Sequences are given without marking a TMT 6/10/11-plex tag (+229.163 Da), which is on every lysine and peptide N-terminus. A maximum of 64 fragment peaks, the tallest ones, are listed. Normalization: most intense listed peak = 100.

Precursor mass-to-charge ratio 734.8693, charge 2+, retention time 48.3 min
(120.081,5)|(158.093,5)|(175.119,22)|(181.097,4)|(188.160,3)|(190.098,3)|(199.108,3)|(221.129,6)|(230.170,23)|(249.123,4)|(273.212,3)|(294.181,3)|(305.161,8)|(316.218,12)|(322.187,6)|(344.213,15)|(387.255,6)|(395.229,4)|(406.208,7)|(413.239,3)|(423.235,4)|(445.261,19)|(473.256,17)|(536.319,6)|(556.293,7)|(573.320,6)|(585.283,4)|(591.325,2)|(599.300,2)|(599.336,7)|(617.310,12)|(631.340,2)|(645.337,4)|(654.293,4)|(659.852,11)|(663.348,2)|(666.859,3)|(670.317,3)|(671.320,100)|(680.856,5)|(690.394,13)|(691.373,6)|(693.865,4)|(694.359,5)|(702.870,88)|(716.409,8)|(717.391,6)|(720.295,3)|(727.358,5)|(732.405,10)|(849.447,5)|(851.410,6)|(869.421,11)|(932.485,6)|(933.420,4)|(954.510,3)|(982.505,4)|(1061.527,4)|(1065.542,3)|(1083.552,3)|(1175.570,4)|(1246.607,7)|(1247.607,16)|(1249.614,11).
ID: NEM[Oxidation]DPTLTFR, probability 0.99
Elemental formula: C60[13C]4H102N15[15N]O21S; Mass error: +0.7 ppm; Share of listed intensity explained: 67%; Bond coverage: 7 of 9; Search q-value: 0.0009; Order not fixed by the main ion series: D4-T6
Peak assignments:
y1: 175.119
y2: 322.187
y3: 423.235
y4: 536.319
y7: 849.447
b1: 344.213
b2: 473.256
b6: 933.420
y1-NH3: 158.093
y2-NH3: 305.161
y3-NH3: 406.208
y6-H2O: 716.409
y6-NH3: 717.391
y8-CH4SO: 932.485
y9-CH4SO: 1061.527
b3-CH4SO: 556.293
b4-CH4SO: 671.320
b6-CH4SO: 869.421
b7-CH4SO: 982.505
b8-CH4SO: 1083.552
a1: 316.218
a2: 445.261
parent-CH4SO++: 702.870
internal PTLT: 413.239
F immonium: 120.081
intact tag: 230.170

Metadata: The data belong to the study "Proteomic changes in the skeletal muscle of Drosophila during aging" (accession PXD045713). Species: Drosophila melanogaster. Thoraces (50 per sample) homogenised in 8 M urea, LysC/trypsin digestion, TMT 10-plex labelling, pooled, basic pH reverse-phase fractionation, acidic pH C18 nanoLC-MS/MS on Orbitrap Fusion, data-dependent HCD. Recorded for this sample: run type: fraction series; strain: w1118; material: thorax (skeletal muscle), male; mixed conditions: age 1 week and 8 weeks; fraction: 11. Digestion: trypsin. Mass spectrometer Orbitrap Fusion, fragmentation HCD.